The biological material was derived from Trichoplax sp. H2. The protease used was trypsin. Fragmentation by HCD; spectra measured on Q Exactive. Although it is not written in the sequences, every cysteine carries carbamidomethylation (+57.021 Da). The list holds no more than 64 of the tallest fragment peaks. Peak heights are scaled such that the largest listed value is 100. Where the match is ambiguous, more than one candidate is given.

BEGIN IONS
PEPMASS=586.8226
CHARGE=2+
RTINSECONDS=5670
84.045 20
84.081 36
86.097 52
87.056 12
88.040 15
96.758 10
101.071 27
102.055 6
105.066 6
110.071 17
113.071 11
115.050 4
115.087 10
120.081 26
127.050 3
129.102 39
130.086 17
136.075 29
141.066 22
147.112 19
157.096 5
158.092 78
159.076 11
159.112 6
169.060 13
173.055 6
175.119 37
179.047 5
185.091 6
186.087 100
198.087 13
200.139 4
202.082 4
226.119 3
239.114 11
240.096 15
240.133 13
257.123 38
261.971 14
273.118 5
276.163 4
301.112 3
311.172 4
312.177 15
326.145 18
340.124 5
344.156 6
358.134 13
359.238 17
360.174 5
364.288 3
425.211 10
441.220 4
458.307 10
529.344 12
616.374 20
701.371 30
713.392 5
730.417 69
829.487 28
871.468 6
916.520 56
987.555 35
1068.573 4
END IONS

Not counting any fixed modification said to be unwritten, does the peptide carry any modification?
No reportable modification.

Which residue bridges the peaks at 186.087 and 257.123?
The observed gap, 71.036, agrees with the residue mass of alanine (A), 71.037.

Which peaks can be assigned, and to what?
175.119 is y1 +R | 359.238 is y3 +AL | 458.307 is y4 +V | 529.344 is y5 +A | 616.374 is y6 +S | 730.417 is y7 +N | 829.487 is y8 +V | 916.520 is y9 +S | 987.555 is y10 +A | 186.087 is b2 +NA | 257.123 is b3 +A | 344.156 is b4 +S | 713.392 is y7-17 | 169.060 is b2-17 | 239.114 is b3-18 | 240.096 is b3-17 | 326.145 is b4-18 | 425.211 is b5-18 | 87.056 is a1 | 158.092 is a2 | 141.066 is int AS-18 | 159.076 is int AS | 202.082 is int NS | 273.118 is int NSA | 86.097 is L/I immonium

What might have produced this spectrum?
{"NAASVNSAVALR": "very high"}